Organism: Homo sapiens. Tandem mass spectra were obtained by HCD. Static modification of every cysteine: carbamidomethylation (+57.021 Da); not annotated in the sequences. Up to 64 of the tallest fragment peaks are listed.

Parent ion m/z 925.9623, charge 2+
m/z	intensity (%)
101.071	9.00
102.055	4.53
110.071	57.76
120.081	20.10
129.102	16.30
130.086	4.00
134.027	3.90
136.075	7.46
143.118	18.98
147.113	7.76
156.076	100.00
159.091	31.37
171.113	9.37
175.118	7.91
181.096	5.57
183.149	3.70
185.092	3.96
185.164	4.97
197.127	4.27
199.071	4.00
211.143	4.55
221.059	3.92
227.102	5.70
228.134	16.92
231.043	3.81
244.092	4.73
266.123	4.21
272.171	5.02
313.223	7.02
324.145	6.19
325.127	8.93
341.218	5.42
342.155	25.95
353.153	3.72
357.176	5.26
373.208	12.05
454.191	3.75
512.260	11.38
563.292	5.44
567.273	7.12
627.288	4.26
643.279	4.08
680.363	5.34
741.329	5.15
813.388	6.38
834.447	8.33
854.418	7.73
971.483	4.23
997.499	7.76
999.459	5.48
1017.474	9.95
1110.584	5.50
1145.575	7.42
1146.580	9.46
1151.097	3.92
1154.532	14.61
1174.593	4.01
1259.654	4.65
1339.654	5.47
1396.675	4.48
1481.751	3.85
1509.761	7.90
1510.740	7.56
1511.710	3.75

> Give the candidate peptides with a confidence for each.
  GIGIENIHYLNDGLWH, 99%

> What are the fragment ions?
  156.076 y1 +H
  342.155 y2 +W
  512.260 y4 +GL
  627.288 y5 +D
  741.329 y6 +N
  854.418 y7 +L
  1017.474 y8 +Y
  1154.532 y9 +H
  171.113 b2 +GI
  228.134 b3 +G
  341.218 b4 +I
  834.447 b8
  997.499 b9 +Y
  1110.584 b10 +L
  1339.654 b12 +ND
  1396.675 b13 +G
  1509.761 b14 +L
  324.145 y2-H2O
  999.459 y8-H2O
  567.273 b6-NH3
  680.363 b7-NH3
  143.118 a2
  313.223 a4
  244.092 EN internal
  357.176 IEN internal
  102.055 Imm-E
  110.071 Imm-H
  136.075 Imm-Y
  159.091 Imm-W

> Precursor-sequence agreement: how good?
The theoretical m/z is 925.9628, which gives an error of -0.6 ppm.

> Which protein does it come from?
Malignant T-cell-amplified sequence 1 (MCTS1, Q9ULC4), residues 161 to 176; it is shared, with other genes numbering 1.

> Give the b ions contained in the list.
b2, b3, b4, b8, b9, b10, b12, b13 and b14.

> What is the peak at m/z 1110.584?
It is b10 at m/z 1110.584: the first 10 residues (GIGIENIHYL), charge 1+.